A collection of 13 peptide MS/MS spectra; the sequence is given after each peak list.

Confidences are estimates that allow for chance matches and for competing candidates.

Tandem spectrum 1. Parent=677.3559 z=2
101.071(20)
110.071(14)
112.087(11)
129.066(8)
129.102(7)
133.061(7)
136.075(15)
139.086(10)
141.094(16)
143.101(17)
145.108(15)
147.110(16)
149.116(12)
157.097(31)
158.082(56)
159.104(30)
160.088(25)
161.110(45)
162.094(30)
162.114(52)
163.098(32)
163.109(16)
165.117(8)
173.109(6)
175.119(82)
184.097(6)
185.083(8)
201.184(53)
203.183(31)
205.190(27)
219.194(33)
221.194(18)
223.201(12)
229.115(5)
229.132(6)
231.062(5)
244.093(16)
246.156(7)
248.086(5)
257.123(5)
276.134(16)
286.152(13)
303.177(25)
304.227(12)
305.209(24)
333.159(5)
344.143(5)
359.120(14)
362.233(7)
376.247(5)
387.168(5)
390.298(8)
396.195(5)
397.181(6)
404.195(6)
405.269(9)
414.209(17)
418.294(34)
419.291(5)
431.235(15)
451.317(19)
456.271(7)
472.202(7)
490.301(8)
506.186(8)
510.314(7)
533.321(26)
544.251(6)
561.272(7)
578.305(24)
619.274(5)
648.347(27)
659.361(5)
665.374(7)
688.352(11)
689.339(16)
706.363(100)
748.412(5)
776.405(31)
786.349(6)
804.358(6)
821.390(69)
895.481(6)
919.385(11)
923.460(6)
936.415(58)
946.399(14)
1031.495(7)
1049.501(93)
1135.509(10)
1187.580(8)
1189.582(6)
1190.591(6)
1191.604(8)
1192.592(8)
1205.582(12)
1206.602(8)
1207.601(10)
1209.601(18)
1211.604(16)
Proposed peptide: [iTRAQ8plex]-IDDQFQGAR [near certain, 99%]
Interpreted peaks: 101.071 (imm. Q); 112.087 (imm. R-NH3); 175.119 (y1); 229.132 (y2-NH3); 246.156 (y2); 257.123 (int. QGA); 286.152 (y3-NH3); 303.177 (y3); 359.120 (int. DDQ); 390.298 (a1); 404.195 (int. QFQ); 414.209 (y4-NH3); 418.294 (b1); 431.235 (y4); 506.186 (int. DDQF); 533.321 (b2); 561.272 (y5-NH3); 578.305 (y5); 648.347 (b3); 689.339 (y6-NH3); 706.363 (y6); 748.412 (a4); 776.405 (b4); 804.358 (y7-NH3); 821.390 (y7); 919.385 (y8-NH3); 936.415 (y8)

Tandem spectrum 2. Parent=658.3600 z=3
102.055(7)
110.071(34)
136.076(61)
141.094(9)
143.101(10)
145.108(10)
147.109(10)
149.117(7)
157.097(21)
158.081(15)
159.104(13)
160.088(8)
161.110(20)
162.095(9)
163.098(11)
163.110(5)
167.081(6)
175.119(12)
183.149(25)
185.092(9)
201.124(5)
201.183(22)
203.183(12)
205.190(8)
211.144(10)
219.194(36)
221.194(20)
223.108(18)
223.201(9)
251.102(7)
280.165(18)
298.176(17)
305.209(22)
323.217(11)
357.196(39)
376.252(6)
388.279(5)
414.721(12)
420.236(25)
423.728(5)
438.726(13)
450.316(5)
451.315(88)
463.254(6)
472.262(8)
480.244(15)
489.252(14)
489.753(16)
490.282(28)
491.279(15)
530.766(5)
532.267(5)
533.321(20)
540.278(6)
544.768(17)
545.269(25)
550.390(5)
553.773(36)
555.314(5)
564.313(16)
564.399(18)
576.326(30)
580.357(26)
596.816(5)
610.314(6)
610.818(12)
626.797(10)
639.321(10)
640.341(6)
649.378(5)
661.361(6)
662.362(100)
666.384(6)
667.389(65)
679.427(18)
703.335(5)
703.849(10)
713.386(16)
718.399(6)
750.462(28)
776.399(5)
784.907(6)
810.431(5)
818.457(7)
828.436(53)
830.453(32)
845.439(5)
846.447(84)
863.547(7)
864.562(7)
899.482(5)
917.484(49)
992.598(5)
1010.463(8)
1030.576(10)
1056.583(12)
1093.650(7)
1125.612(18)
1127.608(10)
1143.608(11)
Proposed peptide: [iTRAQ8plex]-DIEPSPLSYSEK[iTRAQ8plex] [near certain, 99%]
Interpreted peaks: 102.055 (imm. E); 136.076 (imm. Y); 157.097 (int. PS-CO); 167.081 (int. PS-H2O); 183.149 (int. PL-CO); 185.092 (int. PS); 201.124 (int. LS); 211.144 (int. PL); 223.108 (int. SY-CO); 251.102 (int. SY); 280.165 (int. SPL-H2O); 298.176 (int. SPL); 305.209 (cleaved tag); 420.236 (b1); 451.315 (y1); 533.321 (b2); 564.313 (y7^2); 580.357 (y2); 649.378 (y3-H2O); 662.362 (b3); 667.389 (y3); 818.457 (a5); 828.436 (b5-H2O); 830.453 (y4); 846.447 (b5); 917.484 (y5); 1030.576 (y6); 1056.583 (b7); 1125.612 (b8-H2O); 1143.608 (b8)

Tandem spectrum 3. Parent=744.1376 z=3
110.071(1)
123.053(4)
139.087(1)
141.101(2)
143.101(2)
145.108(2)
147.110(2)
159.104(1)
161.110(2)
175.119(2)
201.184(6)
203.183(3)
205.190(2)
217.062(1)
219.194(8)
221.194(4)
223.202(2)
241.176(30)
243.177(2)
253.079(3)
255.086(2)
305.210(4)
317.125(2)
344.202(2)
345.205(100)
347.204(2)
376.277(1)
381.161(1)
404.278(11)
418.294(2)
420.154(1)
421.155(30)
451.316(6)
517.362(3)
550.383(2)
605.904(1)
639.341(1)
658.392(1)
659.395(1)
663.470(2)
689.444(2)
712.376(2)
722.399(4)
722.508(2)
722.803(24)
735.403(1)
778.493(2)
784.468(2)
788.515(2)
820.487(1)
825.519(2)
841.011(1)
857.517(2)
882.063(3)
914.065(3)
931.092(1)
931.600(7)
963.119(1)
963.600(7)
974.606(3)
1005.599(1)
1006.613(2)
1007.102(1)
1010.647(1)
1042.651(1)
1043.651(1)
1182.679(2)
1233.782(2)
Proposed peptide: [iTRAQ8plex]-VIGM[Oxidation]VSIK[iTRAQ8plex]DLVK[iTRAQ8plex] [very likely, 90%]
Interpreted peaks: 305.210 (cleaved tag); 404.278 (b1); 451.316 (y1); 517.362 (b2); 550.383 (y2); 605.904 (y5^2); 663.470 (y3); 722.803 (precursor-CH4SO^3); 778.493 (y4); 784.468 (b9^2); 820.487 (b5); 825.519 (y10-CH4SO^2); 841.011 (b10^2); 857.517 (y10^2); 882.063 (y11-CH4SO^2); 914.065 (y11^2)

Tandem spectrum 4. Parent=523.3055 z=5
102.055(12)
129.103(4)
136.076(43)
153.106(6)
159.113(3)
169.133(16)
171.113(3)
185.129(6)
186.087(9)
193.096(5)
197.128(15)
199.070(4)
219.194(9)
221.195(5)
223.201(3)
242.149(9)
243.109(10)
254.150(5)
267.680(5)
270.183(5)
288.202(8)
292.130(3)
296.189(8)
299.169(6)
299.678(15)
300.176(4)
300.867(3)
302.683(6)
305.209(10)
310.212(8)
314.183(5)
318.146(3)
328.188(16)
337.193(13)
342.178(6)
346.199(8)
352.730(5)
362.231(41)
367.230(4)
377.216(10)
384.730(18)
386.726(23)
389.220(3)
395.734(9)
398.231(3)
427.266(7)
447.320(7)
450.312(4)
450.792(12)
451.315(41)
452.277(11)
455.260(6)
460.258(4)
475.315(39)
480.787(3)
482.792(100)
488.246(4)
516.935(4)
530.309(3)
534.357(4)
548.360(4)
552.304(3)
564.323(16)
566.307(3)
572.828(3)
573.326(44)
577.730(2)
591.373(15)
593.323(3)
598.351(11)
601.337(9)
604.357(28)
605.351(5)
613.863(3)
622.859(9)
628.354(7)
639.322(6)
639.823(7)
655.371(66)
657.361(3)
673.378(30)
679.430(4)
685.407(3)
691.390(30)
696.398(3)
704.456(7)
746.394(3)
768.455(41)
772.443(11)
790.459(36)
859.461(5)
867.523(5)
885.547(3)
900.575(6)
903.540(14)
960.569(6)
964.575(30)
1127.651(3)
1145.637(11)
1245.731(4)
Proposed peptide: [iTRAQ8plex]-GIESVLGQGVIAGYPVLGM[Oxidation]K[iTRAQ8plex] [near certain, 99%]
Interpreted peaks: 102.055 (imm. E); 136.076 (imm. Y); 169.133 (int. PV-CO); 171.113 (int. LG); 185.129 (int. IA); 186.087 (int. GQ); 197.128 (int. PV); 242.149 (int. IAG); 243.109 (int. GQG); 267.680 (y2-CH4SO^2); 292.130 (int. AGY); 296.189 (y3-CH4SO^2); 299.169 (int. LGQ); 299.678 (y2^2); 305.209 (cleaved tag); 310.212 (int. PVL); 318.146 (int. GYP); 328.188 (y3^2); 342.178 (int. GQGV); 352.730 (y4-CH4SO^2); 362.231 (b1); 367.230 (int. PVLG); 384.730 (y4^2); 447.320 (a2); 450.792 (y6-CH4SO^2); 451.315 (y1); 475.315 (b2); 482.792 (y6^2); 564.323 (y7^2); 591.373 (y3-CH4SO); 598.351 (y2); 604.357 (b3); 628.354 (y9^2); 655.371 (y3); 673.378 (b4-H2O); 691.390 (b4); 704.456 (y4-CH4SO); 768.455 (y4); 772.443 (b5-H2O); 790.459 (b5); 867.523 (y5); 900.575 (y6-CH4SO); 903.540 (b6); 960.569 (b7); 964.575 (y6); 1145.637 (b9)

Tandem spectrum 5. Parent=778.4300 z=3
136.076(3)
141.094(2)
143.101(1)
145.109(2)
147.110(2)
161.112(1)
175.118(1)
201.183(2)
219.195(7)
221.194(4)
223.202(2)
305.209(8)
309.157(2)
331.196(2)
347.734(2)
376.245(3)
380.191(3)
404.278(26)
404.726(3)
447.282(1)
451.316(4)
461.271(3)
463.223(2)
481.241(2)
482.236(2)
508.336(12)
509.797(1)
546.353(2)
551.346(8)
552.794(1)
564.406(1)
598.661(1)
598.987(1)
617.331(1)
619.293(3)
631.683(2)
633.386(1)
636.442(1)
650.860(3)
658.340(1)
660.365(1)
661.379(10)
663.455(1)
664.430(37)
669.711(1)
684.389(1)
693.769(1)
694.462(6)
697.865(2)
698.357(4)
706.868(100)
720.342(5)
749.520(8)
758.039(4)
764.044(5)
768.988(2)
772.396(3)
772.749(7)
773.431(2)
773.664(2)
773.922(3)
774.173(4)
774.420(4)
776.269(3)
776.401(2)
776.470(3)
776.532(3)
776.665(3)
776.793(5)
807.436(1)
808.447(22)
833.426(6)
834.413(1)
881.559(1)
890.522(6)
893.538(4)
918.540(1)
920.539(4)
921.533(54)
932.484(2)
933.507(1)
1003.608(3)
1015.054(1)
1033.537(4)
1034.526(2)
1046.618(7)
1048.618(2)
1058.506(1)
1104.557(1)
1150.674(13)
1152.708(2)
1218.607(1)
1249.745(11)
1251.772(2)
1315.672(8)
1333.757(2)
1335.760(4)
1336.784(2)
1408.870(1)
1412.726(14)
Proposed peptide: [iTRAQ8plex]-AAVDFIPPNATVLTHGYSR [very likely, 90%]
Interpreted peaks: 136.076 (imm. Y); 175.118 (y1); 305.209 (cleaved tag); 309.157 (int. PPN); 376.245 (b1); 380.191 (int. PPNA); 447.282 (b2); 481.241 (int. PPNAT); 482.236 (y4); 546.353 (b3); 552.794 (y10^2); 619.293 (y5); 633.386 (a4); 658.340 (y12^2); 661.379 (b4); 697.865 (y13-H2O^2); 698.357 (y13-NH3^2); 706.868 (y13^2); 720.342 (y6); 772.749 (precursor-NH3^3); 808.447 (b5); 833.426 (y7); 893.538 (a6); 921.533 (b6); 932.484 (y8); 1033.537 (y9); 1218.607 (y11); 1315.672 (y12); 1412.726 (y13)

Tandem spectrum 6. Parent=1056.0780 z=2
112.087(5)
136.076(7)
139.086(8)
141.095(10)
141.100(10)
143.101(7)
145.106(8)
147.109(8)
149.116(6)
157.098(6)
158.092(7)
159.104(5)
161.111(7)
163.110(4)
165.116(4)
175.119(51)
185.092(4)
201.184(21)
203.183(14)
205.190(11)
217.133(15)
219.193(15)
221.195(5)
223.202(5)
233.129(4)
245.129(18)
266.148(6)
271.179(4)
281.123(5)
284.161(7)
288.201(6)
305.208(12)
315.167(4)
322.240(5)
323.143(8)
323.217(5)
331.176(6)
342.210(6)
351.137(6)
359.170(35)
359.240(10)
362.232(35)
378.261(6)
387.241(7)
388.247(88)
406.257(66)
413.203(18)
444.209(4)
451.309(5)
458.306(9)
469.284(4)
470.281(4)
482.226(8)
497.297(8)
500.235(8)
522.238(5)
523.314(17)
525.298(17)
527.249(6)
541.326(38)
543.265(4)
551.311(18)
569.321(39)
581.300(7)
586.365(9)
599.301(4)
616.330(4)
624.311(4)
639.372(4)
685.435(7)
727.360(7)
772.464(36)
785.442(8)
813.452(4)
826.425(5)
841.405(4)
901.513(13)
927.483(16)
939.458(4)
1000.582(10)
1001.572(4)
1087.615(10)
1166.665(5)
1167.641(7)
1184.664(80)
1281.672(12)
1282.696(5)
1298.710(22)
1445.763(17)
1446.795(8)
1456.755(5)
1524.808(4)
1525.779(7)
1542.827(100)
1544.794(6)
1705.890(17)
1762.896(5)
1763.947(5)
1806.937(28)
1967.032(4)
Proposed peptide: [iTRAQ8plex]-TYPFNPSVESVQVALR [near certain, 99%]
Interpreted peaks: 112.087 (imm. R-NH3); 136.076 (imm. Y); 157.098 (int. PS-CO); 158.092 (y1-NH3); 175.119 (y1); 185.092 (int. PS); 217.133 (int. PF-CO); 245.129 (int. PF); 266.148 (int. PSV-H2O); 271.179 (y2-NH3); 284.161 (int. PSV); 288.201 (y2); 315.167 (int. SVQ); 342.210 (y3-NH3); 359.170 (int. PFN); 359.240 (y3); 378.261 (a1); 406.257 (b1); 413.203 (int. PSVE); 444.209 (int. ESVQ); 458.306 (y4); 500.235 (int. PSVES); 522.238 (int. YPFN); 541.326 (a2); 551.311 (b2-H2O); 569.321 (b2); 586.365 (y5); 599.301 (int. PSVESV); 685.435 (y6); 772.464 (y7); 813.452 (b4); 901.513 (y8); 927.483 (b5); 1000.582 (y9); 1087.615 (y10); 1166.665 (y11-H2O); 1167.641 (y11-NH3); 1184.664 (y11); 1281.672 (y12-NH3); 1298.710 (y12); 1445.763 (y13); 1524.808 (y14-H2O); 1525.779 (b11); 1542.827 (y14); 1705.890 (y15); 1806.937 (b14-NH3)

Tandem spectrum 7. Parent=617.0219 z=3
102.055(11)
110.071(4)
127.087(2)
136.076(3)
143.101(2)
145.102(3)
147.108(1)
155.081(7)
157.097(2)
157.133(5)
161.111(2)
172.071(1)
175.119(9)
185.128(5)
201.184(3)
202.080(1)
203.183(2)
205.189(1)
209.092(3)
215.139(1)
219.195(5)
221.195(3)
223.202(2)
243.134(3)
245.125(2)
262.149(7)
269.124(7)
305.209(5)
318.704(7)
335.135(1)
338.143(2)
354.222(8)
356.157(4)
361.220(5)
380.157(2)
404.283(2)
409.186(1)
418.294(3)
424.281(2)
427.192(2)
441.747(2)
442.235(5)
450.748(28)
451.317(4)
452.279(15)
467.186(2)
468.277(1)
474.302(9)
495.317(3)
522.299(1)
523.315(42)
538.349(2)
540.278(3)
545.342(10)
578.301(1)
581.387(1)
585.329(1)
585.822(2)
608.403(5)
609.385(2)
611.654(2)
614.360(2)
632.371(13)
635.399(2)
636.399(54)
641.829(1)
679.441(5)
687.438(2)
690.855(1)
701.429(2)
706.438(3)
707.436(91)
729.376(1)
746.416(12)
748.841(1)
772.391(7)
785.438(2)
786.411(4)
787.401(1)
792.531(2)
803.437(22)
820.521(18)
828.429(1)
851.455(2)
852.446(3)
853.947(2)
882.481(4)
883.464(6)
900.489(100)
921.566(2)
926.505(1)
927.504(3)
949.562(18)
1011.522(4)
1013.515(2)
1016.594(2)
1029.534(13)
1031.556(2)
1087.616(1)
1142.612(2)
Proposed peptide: [iTRAQ8plex]-FALAIEPGNSALVSR [near certain, 99%]
Interpreted peaks: 102.055 (imm. E); 127.087 (int. PG-CO); 155.081 (int. PG); 157.133 (int. AL-CO); 172.071 (int. GN); 175.119 (y1); 185.128 (int. AL); 202.080 (int. NS); 215.139 (int. IE-CO); 243.134 (int. IE); 245.125 (y2-NH3); 262.149 (y2); 269.124 (int. PGN); 305.209 (cleaved tag); 356.157 (int. PGNS); 361.220 (y3); 424.281 (a1); 427.192 (int. PGNSA); 441.747 (y9-H2O^2); 442.235 (y9-NH3^2); 450.748 (y9^2); 452.279 (b1); 474.302 (y4); 495.317 (a2); 523.315 (b2); 540.278 (int. PGNSAL); 545.342 (y5); 608.403 (a3); 614.360 (y6-H2O); 632.371 (y6); 636.399 (b3); 679.441 (a4); 707.436 (b4); 729.376 (y7-NH3); 746.416 (y7); 786.411 (y8-NH3); 792.531 (a5); 803.437 (y8); 820.521 (b5); 882.481 (y9-H2O); 883.464 (y9-NH3); 900.489 (y9); 921.566 (a6); 949.562 (b6); 1011.522 (y10-H2O); 1029.534 (y10); 1142.612 (y11)

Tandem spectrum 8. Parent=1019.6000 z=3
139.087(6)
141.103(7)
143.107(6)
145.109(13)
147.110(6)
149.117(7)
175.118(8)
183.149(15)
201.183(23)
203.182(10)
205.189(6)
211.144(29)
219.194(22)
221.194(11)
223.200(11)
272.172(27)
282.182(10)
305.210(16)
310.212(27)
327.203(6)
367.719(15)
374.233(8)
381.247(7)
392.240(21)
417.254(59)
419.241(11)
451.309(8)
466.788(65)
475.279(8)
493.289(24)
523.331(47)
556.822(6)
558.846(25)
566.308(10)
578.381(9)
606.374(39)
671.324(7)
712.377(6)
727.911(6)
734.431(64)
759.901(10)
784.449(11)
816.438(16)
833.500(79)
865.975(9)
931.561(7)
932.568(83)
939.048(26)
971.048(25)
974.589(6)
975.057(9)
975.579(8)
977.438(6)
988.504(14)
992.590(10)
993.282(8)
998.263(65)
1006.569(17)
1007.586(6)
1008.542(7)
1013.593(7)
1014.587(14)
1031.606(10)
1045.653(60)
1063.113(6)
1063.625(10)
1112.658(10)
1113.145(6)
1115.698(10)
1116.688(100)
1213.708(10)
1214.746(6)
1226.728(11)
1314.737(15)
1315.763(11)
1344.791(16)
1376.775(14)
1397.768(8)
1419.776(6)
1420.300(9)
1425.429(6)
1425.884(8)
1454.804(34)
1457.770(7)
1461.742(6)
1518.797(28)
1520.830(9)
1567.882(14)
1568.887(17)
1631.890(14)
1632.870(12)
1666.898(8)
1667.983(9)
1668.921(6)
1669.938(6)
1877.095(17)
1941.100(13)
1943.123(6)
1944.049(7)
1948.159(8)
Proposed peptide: [iTRAQ8plex]-STIQVVLAPIVIGM[Oxidation]TTNK[iTRAQ8plex]FFPR [near certain, 99%]
Interpreted peaks: 175.118 (y1); 183.149 (int. PI-CO); 211.144 (int. PI); 272.172 (y2); 282.182 (int. LAP); 305.210 (cleaved tag); 310.212 (int. PIV); 327.203 (int. QVV); 381.247 (int. VLAP); 392.240 (b1); 419.241 (y3); 475.279 (b2-H2O); 493.289 (b2); 556.822 (y6^2); 566.308 (y4); 578.381 (a3); 606.374 (b3); 734.431 (b4); 759.901 (y10^2); 784.449 (y11-CH4SO^2); 816.438 (y11^2); 833.500 (b5); 865.975 (y12^2); 932.568 (b6); 939.048 (y14-CH4SO^2); 971.048 (y14^2); 998.263 (precursor-CH4SO^3); 1006.569 (y15^2); 1013.593 (precursor-H2O^3); 1045.653 (b7); 1063.113 (y16^2); 1112.658 (y6); 1116.688 (b8); 1213.708 (y7); 1314.737 (y8); 1425.884 (b11); 1454.804 (y10-CH4SO); 1518.797 (y10); 1567.882 (y11-CH4SO); 1568.887 (y11-CH4SO iso1); 1631.890 (y11); 1877.095 (y14-CH4SO); 1941.100 (y14)

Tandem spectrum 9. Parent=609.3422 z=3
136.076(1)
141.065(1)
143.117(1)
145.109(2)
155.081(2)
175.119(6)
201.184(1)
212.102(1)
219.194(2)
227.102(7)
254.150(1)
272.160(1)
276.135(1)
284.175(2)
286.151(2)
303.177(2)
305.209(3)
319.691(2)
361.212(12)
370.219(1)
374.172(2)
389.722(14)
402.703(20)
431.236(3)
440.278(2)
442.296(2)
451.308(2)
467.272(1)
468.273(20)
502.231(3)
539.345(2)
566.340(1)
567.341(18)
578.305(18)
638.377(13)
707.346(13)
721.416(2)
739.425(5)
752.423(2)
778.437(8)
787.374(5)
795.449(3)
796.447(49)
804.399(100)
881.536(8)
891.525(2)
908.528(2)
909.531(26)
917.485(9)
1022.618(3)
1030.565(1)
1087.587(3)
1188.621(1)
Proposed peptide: [iTRAQ8plex]-YVATGLLPEFQQR [near certain, 99%]
Interpreted peaks: 136.076 (imm. Y); 175.119 (y1); 227.102 (int. PE); 254.150 (int. VAT-H2O); 272.160 (int. VAT); 276.135 (int. FQ); 286.151 (y2-NH3); 303.177 (y2); 374.172 (int. PEF); 402.703 (y6^2); 431.236 (y3); 440.278 (a1); 468.273 (b1); 502.231 (int. PEFQ); 539.345 (a2); 567.341 (b2); 578.305 (y4); 638.377 (b3); 707.346 (y5); 721.416 (b4-H2O); 739.425 (b4); 778.437 (b5-H2O); 787.374 (y6-NH3); 796.447 (b5); 804.399 (y6); 881.536 (a6); 891.525 (b6-H2O); 909.531 (b6); 917.485 (y7); 1022.618 (b7); 1030.565 (y8); 1087.587 (y9); 1188.621 (y10)

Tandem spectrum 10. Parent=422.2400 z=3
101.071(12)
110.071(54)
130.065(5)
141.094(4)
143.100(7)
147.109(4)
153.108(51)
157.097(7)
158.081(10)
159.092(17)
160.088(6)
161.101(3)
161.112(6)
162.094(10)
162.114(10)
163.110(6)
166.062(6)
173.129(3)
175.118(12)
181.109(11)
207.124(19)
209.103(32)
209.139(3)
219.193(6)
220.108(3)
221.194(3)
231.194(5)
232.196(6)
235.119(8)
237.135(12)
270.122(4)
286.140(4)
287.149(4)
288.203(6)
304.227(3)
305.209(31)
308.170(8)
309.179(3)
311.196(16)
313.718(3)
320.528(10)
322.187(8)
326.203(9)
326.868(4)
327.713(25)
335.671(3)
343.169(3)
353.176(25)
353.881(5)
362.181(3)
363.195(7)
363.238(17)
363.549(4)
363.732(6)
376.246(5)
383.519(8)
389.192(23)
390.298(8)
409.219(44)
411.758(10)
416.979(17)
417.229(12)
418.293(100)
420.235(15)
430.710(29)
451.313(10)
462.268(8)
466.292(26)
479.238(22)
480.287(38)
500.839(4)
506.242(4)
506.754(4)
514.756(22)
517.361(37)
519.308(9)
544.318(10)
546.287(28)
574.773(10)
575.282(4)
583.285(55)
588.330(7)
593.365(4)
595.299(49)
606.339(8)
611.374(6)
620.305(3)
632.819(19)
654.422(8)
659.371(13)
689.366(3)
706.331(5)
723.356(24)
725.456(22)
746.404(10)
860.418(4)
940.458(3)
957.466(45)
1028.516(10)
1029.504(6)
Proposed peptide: [iTRAQ8plex]-DVSLEELR [very likely, 90%]
Interpreted peaks: 175.118 (y1); 288.203 (y2); 420.235 (b1); 519.308 (b2); 546.287 (y4); 588.330 (b3-H2O); 606.339 (b3); 659.371 (y5); 746.404 (y6)

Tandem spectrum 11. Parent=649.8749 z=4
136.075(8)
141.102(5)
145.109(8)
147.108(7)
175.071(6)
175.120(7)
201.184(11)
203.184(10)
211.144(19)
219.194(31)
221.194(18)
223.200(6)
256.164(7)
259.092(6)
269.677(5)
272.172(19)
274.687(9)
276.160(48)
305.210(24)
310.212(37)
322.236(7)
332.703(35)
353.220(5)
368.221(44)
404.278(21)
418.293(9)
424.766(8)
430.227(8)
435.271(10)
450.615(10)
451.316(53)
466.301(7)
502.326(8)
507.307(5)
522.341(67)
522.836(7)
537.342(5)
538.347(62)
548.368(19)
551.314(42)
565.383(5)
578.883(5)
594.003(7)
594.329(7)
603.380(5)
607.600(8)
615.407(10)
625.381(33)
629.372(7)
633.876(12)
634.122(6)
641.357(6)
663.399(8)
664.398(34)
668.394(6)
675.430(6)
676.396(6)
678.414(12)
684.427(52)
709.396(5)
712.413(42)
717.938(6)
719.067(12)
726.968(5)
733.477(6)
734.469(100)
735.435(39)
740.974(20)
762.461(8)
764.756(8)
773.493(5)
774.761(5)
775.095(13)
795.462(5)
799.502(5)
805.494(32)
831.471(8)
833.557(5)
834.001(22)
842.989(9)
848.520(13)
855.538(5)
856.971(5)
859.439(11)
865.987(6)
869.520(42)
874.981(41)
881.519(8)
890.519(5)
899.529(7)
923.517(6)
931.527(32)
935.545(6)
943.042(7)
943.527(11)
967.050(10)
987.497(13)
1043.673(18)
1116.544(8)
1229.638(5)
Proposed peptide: [iTRAQ8plex]-VM[Oxidation]LAISK[iTRAQ8plex]LEGAM[Oxidation]SSSK[iTRAQ8plex] [near certain, 99%]
Interpreted peaks: 175.071 (int. SS); 269.677 (y2^2); 305.210 (cleaved tag); 404.278 (b1); 430.227 (y5^2); 451.316 (y1); 538.347 (y2); 551.314 (b2); 625.381 (y3); 633.876 (precursor-CH4SO^4); 634.122 (precursor-CH4SO^4 iso1); 664.398 (b3); 675.430 (b7-H2O^2); 684.427 (b7^2); 712.413 (y4); 735.435 (b4); 740.974 (b8^2); 762.461 (int. SK[iTRAQ8plex]LE); 805.494 (b9^2); 831.471 (y10^2); 834.001 (b10^2); 842.989 (y11-CH4SO^2); 848.520 (b5); 859.439 (y5); 865.987 (y11-H2O^2); 869.520 (b11^2); 874.981 (y11^2); 899.529 (y12-CH4SO^2); 931.527 (y12^2); 935.545 (b6); 943.042 (b12^2); 967.050 (y13^2); 987.497 (y7); 1116.544 (y8); 1229.638 (y9)

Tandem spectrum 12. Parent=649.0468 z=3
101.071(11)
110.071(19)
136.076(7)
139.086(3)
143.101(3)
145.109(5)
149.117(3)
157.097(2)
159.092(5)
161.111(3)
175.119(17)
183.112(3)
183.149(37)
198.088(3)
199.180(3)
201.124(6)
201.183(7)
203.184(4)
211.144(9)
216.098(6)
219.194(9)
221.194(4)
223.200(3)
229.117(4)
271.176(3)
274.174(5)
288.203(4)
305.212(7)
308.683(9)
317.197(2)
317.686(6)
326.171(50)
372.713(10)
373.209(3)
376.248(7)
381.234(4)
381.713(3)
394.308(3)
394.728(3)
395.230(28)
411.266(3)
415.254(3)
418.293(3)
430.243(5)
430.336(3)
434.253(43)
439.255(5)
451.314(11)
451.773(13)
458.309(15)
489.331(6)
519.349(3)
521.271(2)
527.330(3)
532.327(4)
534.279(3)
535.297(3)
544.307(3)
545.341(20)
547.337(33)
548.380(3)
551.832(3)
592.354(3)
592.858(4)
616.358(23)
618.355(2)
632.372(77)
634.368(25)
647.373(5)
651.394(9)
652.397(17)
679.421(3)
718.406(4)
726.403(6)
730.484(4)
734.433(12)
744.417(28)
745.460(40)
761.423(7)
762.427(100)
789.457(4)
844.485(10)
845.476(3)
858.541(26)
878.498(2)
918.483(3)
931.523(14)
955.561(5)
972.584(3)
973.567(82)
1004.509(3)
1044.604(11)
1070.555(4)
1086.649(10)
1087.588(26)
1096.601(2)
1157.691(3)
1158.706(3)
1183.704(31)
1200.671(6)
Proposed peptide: [iTRAQ8plex]-ELSQPIDLLSSGLLR [near certain, 99%]
Interpreted peaks: 101.071 (imm. Q); 175.119 (y1); 183.112 (int. LS-H2O); 183.149 (int. PI-CO); 198.088 (int. SQ-H2O); 201.124 (int. LS); 211.144 (int. PI); 216.098 (int. SQ); 229.117 (int. ID); 271.176 (y2-NH3); 288.203 (y2); 305.212 (cleaved tag); 326.171 (int. PID); 434.253 (b1); 439.255 (int. PIDL); 458.309 (y4); 519.349 (a2); 527.330 (y5-H2O); 545.341 (y5); 547.337 (b2); 592.354 (y11^2); 592.858 (y11^2 iso1); 616.358 (b3-H2O); 632.372 (y6); 634.368 (b3); 647.373 (y12-H2O^2); 734.433 (a4); 744.417 (b4-H2O); 745.460 (y7); 762.427 (b4); 858.541 (y8); 955.561 (y9-H2O); 973.567 (y9); 1070.555 (b7-NH3); 1086.649 (y10); 1087.588 (b7); 1183.704 (y11); 1200.671 (b8)

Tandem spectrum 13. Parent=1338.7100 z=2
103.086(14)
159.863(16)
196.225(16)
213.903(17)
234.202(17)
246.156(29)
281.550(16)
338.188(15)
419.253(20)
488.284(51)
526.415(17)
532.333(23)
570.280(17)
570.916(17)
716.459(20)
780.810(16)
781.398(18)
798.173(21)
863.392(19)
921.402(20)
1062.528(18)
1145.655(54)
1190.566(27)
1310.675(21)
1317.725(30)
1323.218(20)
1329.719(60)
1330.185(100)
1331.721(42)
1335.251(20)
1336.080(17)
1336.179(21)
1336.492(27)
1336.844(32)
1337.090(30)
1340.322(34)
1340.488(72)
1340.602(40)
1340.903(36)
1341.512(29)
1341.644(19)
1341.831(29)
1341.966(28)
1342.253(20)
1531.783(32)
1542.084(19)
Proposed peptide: [iTRAQ8plex]-NIALNSLDEIVQSLC[Carbamidomethyl]VDIEAR [very likely, 90%]
Interpreted peaks: 246.156 (y2); 419.253 (b1); 488.284 (y4); 532.333 (b2); 716.459 (b4); 1062.528 (y9); 1145.655 (b8); 1190.566 (y10); 1329.719 (precursor-H2O^2); 1330.185 (precursor-NH3^2); 1531.783 (y13)

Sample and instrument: Source species: Phaeodactylum tricornutum. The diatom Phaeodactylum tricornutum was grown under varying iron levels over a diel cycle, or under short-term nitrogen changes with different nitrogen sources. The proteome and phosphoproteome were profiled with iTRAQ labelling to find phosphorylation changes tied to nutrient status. The peptides come from proteins digested with trypsin. Data acquired on LTQ Orbitrap Velos.